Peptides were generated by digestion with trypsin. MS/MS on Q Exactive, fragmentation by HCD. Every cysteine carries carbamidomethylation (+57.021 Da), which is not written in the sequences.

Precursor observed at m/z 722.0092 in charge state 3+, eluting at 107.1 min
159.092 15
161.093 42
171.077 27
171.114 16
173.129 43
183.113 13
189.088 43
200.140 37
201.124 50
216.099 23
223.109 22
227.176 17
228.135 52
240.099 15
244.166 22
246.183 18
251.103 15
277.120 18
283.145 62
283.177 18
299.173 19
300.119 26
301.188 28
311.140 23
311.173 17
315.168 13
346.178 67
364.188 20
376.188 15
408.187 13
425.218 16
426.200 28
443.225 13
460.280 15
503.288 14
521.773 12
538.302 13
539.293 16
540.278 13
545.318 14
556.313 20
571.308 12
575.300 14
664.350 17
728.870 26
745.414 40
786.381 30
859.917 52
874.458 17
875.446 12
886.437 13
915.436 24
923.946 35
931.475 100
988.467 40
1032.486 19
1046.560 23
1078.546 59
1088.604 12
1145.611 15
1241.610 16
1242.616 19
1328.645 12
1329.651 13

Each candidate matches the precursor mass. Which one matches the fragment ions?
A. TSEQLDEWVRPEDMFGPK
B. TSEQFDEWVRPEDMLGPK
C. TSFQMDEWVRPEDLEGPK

B fits best.

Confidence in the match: confident
Marked peaks: 159.09 = imm. W | 161.09 = a2 | 171.08 = b2-H2O | 189.09 = b2 | 244.17 = y2 | 283.18 = y3-H2O | 300.12 = b3-H2O | 301.19 = y3 | 521.77 = y9++ | 545.32 = y5 | 571.31 = y10++ | 664.35 = y11++ | 728.87 = y12++ | 786.38 = y13++ | 859.92 = y14++ | 886.44 = y8 | 915.44 = y15-NH3++ | 923.95 = y15++ | 988.47 = y16++